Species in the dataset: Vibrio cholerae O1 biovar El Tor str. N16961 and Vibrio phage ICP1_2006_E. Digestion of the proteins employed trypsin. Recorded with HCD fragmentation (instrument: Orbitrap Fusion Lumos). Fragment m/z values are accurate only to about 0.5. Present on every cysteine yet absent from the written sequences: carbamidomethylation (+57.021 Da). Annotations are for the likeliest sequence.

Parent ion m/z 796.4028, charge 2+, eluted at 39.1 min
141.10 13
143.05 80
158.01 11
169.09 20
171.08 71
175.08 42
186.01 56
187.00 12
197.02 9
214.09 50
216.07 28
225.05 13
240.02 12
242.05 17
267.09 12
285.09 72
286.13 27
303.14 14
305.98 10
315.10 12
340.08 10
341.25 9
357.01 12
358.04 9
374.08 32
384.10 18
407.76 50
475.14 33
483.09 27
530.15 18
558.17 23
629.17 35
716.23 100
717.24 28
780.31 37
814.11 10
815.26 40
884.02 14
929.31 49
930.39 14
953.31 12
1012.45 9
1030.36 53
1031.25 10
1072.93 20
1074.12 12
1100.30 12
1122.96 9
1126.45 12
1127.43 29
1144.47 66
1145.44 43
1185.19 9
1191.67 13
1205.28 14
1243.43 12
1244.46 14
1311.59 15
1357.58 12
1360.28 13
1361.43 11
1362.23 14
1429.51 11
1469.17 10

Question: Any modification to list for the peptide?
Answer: Yes, it has oxidation on M11.

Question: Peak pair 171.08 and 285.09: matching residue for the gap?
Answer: The observed gap, 114.01, agrees with the residue mass of asparagine (N), 114.04.

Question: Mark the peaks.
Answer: 175.08 (y1 +R), 303.14 (y2 +Q), 374.08 (y3 +A), 475.14 (y4 +T), 780.31 (y7 +SAM[+15.9949]), 171.08 (b2 +AV), 285.09 (b3 +N), 384.10 (b4 +V), 158.01 (y1-NH3), 267.09 (b3-H2O), 143.05 (a2)

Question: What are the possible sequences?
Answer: {"AVNVNTNVSAM[+15.9949]TAQR": 0.99}

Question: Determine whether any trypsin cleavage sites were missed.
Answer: None were missed.

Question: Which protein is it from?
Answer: Flagellin C (flaC, P0C6C5, Vibrio cholerae), residues 2 to 16.

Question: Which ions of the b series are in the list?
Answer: b2, b3 and b4.

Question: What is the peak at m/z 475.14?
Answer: m/z 475.14 corresponds to y4, i.e. the last 4 residues (TAQR), charge 1+.